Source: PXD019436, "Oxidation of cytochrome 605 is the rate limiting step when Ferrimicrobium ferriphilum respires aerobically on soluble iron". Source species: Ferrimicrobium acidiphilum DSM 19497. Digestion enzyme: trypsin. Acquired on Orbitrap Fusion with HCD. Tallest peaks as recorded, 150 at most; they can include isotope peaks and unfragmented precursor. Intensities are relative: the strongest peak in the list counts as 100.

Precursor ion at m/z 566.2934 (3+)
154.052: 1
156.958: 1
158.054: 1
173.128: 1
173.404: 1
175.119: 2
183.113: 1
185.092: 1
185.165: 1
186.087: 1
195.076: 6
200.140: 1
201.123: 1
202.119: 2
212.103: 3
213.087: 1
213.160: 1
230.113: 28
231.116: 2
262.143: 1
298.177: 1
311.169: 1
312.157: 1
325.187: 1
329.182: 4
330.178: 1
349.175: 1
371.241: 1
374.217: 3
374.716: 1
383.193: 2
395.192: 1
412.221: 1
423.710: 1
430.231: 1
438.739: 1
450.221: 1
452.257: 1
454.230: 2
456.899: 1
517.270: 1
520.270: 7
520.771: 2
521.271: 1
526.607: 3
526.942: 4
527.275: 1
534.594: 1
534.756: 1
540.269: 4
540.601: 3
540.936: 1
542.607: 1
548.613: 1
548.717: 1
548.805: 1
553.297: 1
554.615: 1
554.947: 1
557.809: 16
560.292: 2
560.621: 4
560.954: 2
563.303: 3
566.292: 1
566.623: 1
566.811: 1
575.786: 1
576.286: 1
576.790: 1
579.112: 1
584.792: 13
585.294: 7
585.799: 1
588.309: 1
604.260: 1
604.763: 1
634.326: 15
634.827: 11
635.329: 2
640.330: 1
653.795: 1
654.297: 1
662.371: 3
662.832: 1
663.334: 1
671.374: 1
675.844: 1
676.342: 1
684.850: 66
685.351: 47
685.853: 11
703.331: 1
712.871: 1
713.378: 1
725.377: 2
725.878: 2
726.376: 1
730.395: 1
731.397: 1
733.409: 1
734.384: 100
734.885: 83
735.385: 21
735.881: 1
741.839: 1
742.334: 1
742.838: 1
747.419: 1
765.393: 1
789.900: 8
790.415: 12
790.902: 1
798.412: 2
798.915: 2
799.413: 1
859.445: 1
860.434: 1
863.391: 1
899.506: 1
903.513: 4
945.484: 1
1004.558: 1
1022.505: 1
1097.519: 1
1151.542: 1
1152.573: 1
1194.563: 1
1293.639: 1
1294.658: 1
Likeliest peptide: TQVTVEYEGYRPVR
How sure: 0.99
PTMs: none
Formula: C75H117N21O24
Calculated monoisotopic mass: 1695.8580 Da
Precursor mass error: +0.2 ppm
Intensity explained: 83%
Bond coverage: 10 of 13
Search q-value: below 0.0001
Source protein: S-adenosylmethionine synthase (metK, A0A0D8FST6)
Position in protein: 176-189
Taxon: Ferrimicrobium acidiphilum
Order not shown by the fragments: G9-R11, P12-V13
Fragment assignments:
175.119	y1
371.241	y3
374.217	y6++
438.739	y7++
520.270	y8++
584.792	y9++
634.326	y10++
684.850	y11++
456.899	y11+++
734.384	y12++
798.412	y13++
230.113	b2
329.182	b3
430.231	b4
730.395	y6-NH3
859.445	y7-NH3
1022.505	y8-NH3
1151.542	y9-NH3
575.786	y9-H2O++
675.844	y11-H2O++
676.342	y11-NH3++
725.377	y12-H2O++
789.900	y13-NH3++
212.103	b2-H2O
213.087	b2-NH3
311.169	b3-H2O
312.157	b3-NH3
412.221	b4-H2O
640.330	b6-H2O
202.119	a2
560.292	p-H2O+++
560.621	p-NH3+++
566.292	p+++
173.128	int. VT-CO
183.113	int. VT-H2O
201.123	int. VT
231.116	b2 13C
374.716	y6++ 13C
520.771	y8++ 13C
521.271	y8++ 13C2
560.954	p-NH3+++ 13C
566.623	p+++ 13C
576.286	y9-H2O++ 13C
576.790	y9-H2O++ 13C2
585.294	y9++ 13C
585.799	y9++ 13C2
634.827	y10++ 13C
635.329	y10++ 13C2
685.351	y11++ 13C
685.853	y11++ 13C2
725.878	y12-H2O++ 13C
726.376	y12-H2O++ 13C2
731.397	y6-NH3 13C
734.885	y12++ 13C
735.385	y12++ 13C2
735.881	y12++ 13C3
798.915	y13++ 13C
799.413	y13++ 13C2